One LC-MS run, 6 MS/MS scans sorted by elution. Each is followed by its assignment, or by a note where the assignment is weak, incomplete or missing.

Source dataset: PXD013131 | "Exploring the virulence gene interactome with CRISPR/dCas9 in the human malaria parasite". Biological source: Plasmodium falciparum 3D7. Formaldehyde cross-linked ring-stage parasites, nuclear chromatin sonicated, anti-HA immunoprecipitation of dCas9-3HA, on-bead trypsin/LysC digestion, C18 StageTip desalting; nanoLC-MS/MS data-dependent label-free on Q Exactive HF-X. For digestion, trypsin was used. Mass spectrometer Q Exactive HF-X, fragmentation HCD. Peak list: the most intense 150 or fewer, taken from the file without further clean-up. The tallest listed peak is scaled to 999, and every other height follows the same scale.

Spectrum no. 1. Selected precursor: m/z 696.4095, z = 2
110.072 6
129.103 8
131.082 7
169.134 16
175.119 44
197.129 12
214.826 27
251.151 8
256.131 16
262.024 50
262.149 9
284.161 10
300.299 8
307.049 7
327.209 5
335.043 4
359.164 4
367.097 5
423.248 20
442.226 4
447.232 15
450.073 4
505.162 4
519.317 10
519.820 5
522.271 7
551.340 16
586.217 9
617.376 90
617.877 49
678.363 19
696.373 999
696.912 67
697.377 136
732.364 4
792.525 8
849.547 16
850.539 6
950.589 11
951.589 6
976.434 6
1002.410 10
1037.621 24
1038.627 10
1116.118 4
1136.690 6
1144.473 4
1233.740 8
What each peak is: none made
Shortlist: no confident match

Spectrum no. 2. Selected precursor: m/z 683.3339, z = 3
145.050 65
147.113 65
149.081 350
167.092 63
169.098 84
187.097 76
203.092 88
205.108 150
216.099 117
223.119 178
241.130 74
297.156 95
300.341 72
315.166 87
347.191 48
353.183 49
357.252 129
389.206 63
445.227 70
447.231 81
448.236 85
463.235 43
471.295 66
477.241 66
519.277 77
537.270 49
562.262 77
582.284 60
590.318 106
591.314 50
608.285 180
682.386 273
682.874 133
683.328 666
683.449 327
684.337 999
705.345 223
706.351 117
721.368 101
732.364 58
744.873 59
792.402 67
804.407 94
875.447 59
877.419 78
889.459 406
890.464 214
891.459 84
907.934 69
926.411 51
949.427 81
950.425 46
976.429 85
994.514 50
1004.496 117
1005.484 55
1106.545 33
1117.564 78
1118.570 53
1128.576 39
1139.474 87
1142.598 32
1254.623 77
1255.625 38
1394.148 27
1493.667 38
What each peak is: y4 = 477.24, y5 = 608.29, y6 = 721.37, y7 = 792.40, y8 = 889.46, y8^2 = 445.23, y9 = 1004.50, y10 = 1117.56, y11 = 1254.62, y13^2 = 744.87, b2 = 216.10, y16-17^2 = 907.93, b16-18^2 = 877.42, y8 isotope = 890.46, y8 2nd isotope = 891.46, y10 isotope = 1118.57, y11 isotope = 1255.63
Shortlist:
#1 TNQTNPHHLDPAIMNSTR at M+1 [99%]
Chemical formula: C84H135N29O29S; Matched intensity: 24%; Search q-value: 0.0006; Source protein: RNA-binding protein, putative (PF3D7_1326300, A0A5K1K940); Organism: Plasmodium falciparum

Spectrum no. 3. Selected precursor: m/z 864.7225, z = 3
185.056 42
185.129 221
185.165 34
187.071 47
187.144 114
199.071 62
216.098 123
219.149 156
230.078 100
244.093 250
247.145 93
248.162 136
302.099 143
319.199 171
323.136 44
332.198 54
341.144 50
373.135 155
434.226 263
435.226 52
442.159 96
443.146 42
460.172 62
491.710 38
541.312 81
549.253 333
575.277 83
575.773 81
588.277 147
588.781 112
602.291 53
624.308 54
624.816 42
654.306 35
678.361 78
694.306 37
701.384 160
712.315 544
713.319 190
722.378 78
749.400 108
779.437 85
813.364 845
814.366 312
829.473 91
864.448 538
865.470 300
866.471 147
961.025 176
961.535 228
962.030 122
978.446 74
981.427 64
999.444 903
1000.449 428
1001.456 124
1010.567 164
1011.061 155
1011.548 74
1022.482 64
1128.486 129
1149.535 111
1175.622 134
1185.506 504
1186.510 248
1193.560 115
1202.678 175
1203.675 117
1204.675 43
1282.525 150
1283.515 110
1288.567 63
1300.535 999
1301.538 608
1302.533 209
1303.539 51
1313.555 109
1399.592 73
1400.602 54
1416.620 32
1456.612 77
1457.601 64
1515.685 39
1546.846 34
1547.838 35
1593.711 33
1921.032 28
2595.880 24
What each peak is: y2 = 248.16, y3 = 319.20, y4 = 434.23, y5 = 549.25, y6 = 712.32, y7 = 813.36, y8 = 999.44, y9 = 1128.49, y10 = 1185.51, y11 = 1300.54, y12 = 1399.59, y13 = 1456.61, b2 = 247.15, b10 = 1193.56, b14 = 1593.71, y6-18 = 694.31, y8-18 = 981.43, y8-17^2 = 491.71, y11-18 = 1282.53, b4-18 = 541.31, b10-18^2 = 588.28, a2 = 219.15, int GE = 187.07, int ND = 230.08, int DGE = 302.10, int FK(+56.03) = 332.20, y4 isotope = 435.23, b10-18^2 isotope = 588.78, y6 isotope = 713.32, y7 isotope = 814.37, y8 isotope = 1000.45, y8 2nd isotope = 1001.46, y10 isotope = 1186.51, y11 isotope = 1301.54, y11 2nd isotope = 1302.53, y11 3rd isotope = 1303.54, y12 isotope = 1400.60
Shortlist:
#1 VFK(+56.03)QYANDNGVDGEWTYDDATK [90%]
Chemical formula: C115H162N28O41; Matched intensity: 61%; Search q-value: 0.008; Source protein: Immunoglobulin G-binding protein G (spg, P06654); Organism: Streptococcus sp.

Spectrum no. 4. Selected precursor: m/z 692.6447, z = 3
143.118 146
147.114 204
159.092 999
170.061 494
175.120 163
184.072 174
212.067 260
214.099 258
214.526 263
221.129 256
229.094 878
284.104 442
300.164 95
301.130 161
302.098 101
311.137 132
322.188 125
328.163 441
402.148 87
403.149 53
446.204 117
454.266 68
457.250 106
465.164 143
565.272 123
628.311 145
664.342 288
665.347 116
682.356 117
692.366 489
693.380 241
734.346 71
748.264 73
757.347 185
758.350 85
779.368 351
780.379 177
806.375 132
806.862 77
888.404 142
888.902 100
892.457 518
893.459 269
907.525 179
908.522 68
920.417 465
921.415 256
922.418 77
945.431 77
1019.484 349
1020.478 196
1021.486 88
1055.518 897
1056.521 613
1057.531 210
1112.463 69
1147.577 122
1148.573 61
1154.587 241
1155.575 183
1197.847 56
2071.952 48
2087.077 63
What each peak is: y1 = 147.11, y3 = 457.25, y5 = 628.31, y6 = 757.35, y7 = 920.42, y8 = 1019.48, y9 = 1147.58, y13^2 = 806.38, b2 = 301.13, b2-17 = 284.10, b6-17 = 748.26, int GED = 302.10, int YGED = 465.16, Imm-W = 159.09, y6 isotope = 758.35, y7 isotope = 921.42, y7 2nd isotope = 922.42, y8 isotope = 1020.48, y8 2nd isotope = 1021.49, y9 isotope = 1148.57
Shortlist:
#1 WNYGEDYKVYEGNYFK at M+1 [99%]
Chemical formula: C99H127N21O29; Matched intensity: 31%; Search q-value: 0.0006; Source protein: MORN repeat protein, putative (PF3D7_1461400, Q8IKL8); Organism: Plasmodium falciparum

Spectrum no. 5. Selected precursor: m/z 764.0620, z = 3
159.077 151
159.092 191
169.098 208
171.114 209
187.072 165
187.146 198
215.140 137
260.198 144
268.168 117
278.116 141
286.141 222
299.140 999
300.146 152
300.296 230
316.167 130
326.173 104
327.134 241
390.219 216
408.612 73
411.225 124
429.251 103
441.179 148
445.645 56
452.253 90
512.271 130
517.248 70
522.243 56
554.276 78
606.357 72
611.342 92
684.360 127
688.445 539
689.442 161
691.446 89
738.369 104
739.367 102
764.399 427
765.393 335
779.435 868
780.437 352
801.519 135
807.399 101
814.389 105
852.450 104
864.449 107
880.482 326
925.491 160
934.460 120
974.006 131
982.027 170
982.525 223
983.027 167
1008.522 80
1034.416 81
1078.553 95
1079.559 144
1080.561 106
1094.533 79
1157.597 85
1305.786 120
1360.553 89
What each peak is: y2 = 260.20, y3^2 = 187.15, y6 = 688.45, y7 = 801.52, y12 = 1305.79, y17^2 = 982.03, b2 = 327.13, b3 = 441.18, b11 = 1360.55, a2 = 299.14, int PAF = 316.17, int LPAF = 429.25, a2 isotope = 300.15, y17^2 isotope = 982.53, y17^2 2nd isotope = 983.03
Shortlist:
#1 YYNYENHSAAFKLPAFLLK at M+1 [90%]
Chemical formula: C111H157N25O28; Matched intensity: 33%; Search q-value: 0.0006; Source protein: Spermidine synthase (PF3D7_1129000, Q8II73); Organism: Plasmodium falciparum

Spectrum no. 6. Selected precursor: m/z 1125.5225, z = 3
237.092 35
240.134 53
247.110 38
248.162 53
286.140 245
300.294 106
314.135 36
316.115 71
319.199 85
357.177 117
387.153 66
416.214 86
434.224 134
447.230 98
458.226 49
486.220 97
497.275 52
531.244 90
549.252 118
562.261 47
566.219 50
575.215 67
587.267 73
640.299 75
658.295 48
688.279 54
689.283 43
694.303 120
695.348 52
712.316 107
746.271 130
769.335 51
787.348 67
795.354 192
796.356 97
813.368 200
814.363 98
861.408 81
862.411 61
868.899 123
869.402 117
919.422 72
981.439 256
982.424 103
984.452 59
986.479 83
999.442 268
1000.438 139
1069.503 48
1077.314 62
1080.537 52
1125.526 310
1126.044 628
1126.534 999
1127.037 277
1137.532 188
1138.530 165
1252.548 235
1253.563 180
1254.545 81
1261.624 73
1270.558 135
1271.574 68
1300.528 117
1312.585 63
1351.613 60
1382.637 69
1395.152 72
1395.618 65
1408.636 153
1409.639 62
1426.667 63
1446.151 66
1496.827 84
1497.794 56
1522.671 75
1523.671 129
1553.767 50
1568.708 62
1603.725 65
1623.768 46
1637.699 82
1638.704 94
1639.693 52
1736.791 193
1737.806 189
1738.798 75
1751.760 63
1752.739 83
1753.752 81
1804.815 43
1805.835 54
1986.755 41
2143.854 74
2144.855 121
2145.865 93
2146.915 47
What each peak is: none made
Shortlist: none found